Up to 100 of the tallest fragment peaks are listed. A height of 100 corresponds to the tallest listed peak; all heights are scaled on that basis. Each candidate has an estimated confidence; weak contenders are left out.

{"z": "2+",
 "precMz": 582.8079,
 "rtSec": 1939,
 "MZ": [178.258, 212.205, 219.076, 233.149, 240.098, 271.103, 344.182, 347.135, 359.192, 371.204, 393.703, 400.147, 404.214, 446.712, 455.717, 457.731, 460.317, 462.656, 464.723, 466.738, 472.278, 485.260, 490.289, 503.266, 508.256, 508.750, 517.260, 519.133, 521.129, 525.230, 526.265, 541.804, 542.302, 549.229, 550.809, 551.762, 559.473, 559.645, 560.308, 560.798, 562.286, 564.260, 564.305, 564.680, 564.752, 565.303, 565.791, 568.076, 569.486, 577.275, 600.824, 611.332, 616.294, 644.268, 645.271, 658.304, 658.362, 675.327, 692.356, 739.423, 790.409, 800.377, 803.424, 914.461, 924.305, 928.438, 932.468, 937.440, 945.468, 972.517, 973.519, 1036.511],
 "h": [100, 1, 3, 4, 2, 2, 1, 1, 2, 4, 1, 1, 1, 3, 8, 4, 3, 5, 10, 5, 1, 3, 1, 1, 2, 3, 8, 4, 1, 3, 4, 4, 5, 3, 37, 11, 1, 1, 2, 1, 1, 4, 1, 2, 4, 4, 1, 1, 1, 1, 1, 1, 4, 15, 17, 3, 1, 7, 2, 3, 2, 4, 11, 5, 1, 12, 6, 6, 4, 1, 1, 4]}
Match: KVM(+15.99)NWKETL
How sure: high
PTMs: oxidation on M3; Formula: C52H85N13O15S; Precursor error: +0.3 ppm; Explained intensity: 30%; Bonds covered: 7 of 8; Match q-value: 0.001; Observed mass: 1163.601 Da; Order taken from the database: N4-W5
Matched peaks: 233.149 (y2), 344.182 (y3-H2O), 393.703 (b6-NH3(2+)), 457.731 (b7-H2O(2+)), 466.738 (b7(2+)), 472.278 (y4-H2O), 490.289 (y4), 508.256 (b8-H2O(2+)), 508.750 (b8-NH3(2+)), 517.260 (b8(2+)), 550.809 (precursor-CH4SO(2+)), 611.332 (b5-CH4SO), 658.304 (b5-NH3), 658.362 (y5-H2O), 675.327 (b5), 739.423 (b6-CH4SO), 790.409 (y6), 803.424 (b6), 914.461 (b7-H2O), 932.468 (b7), 937.440 (y7), 972.517 (y8-CH4SO), 1036.511 (y8)

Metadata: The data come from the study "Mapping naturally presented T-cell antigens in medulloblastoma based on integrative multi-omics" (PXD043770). Source species: Homo sapiens. Sample conditions: material: brain tumor tissue; clinical group: medulloblastoma; extract: HLA class I immunoprecipitation (W6/32). The samples were not digested with a protease. Data were collected with CID fragmentation on Orbitrap Fusion Lumos.